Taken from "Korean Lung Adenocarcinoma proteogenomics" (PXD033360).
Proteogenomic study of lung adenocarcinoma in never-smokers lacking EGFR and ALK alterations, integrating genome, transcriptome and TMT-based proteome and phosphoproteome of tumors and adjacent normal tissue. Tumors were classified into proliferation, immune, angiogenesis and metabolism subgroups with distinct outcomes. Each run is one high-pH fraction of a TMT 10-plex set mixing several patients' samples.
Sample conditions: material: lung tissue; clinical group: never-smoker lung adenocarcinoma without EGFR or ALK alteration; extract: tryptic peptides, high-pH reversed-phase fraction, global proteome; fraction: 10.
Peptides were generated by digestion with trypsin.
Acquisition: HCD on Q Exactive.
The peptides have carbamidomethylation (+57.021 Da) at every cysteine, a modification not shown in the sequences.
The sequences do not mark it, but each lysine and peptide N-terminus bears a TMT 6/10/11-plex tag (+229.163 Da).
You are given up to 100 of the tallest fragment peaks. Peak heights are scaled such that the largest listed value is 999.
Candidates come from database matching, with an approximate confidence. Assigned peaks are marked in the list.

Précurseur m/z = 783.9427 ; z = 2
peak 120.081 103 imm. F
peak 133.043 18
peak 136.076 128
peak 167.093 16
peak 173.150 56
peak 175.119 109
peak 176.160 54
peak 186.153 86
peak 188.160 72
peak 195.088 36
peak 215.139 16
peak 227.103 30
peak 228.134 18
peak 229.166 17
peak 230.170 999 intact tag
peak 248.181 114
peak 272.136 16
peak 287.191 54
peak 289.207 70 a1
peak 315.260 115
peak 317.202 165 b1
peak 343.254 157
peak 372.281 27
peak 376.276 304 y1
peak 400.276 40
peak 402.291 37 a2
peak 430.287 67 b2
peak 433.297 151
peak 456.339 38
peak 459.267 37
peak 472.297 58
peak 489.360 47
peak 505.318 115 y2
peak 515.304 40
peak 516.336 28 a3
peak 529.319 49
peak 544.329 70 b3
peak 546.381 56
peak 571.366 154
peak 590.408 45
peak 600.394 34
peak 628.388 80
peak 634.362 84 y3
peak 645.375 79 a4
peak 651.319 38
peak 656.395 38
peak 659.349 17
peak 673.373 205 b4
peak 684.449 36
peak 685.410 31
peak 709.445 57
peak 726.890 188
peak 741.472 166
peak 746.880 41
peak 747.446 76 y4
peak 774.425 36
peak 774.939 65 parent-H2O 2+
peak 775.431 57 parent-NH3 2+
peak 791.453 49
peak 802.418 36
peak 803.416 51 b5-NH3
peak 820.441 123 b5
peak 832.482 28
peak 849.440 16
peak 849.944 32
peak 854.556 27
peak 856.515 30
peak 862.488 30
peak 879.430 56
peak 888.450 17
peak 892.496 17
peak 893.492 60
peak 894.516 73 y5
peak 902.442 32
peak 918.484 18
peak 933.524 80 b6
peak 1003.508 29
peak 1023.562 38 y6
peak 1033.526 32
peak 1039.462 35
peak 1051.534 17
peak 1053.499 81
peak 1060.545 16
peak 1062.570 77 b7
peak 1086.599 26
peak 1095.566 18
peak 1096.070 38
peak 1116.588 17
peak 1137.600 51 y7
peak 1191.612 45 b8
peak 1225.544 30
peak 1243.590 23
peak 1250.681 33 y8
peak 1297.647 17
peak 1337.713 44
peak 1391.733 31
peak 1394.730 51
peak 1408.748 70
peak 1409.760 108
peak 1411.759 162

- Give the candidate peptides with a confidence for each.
  SLNEFLEEK
Confidence: 99%
Likely also present: LGDGLFLQCCR [z=2] - y1 175.119 | b2 400.276 | b3 515.304 | b5 685.410 | b6 832.482 | y8 1053.499 | y10 1225.544